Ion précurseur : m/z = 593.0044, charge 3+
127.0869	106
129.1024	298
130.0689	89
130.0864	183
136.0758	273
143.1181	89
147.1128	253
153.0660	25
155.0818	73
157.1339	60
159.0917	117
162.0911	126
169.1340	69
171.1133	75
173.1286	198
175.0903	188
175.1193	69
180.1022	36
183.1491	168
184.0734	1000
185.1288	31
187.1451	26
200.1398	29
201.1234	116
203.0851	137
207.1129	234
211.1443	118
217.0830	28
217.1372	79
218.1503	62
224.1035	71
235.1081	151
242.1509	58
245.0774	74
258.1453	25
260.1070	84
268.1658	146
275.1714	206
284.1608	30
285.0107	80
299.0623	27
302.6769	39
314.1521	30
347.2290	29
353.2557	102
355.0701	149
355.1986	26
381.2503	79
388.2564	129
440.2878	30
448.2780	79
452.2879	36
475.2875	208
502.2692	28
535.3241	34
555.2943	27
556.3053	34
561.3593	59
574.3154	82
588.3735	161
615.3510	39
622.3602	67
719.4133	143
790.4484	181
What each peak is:
y(1) 147.1128
y(2) 218.1503
y(3) 275.1714
y(4) 388.2564
y(5) 475.2875
y(6) 588.3735
y(7) 719.4133
y(8) 790.4484
b(2) 235.1081
b(5) 502.2692
b(6) 615.3510
y(1)-H2O 129.1024
y(1)-NH3 130.0864
y(2)-H2O 200.1398
y(2)-NH3 201.1234
y(3)-NH3 258.1453
b(3)-H2O 314.1521
a(2) 207.1129
internal-GIA 242.1509
internal-PLG 268.1658
internal-SPLG 355.1986
internal-PLGI 381.2503
internal-PLGIA 452.2879
Best hit: FSPLGIATSLAMLSLGAK (confidence 99%)
Calculated mass: 1775.9855 Da | Error: +3.3 ppm | Explained intensity: 40% | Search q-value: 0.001 | Residues the ladder does not order: F1-S2, P3-G5, A7-L10

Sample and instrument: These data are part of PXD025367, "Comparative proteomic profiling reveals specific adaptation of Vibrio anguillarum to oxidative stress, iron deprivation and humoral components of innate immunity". The study examines how the fish pathogen Vibrio anguillarum adapts its proteome to conditions mimicking vibriosis: growth phase, oxidative stress, iron limitation and exposure to salmon serum (complement). Cell pellets and secretomes were profiled by label-free proteomics. Recorded for this sample: organism: Vibrio anguillarum. The digesting enzyme was trypsin. Instrument and fragmentation method: Q Exactive, HCD.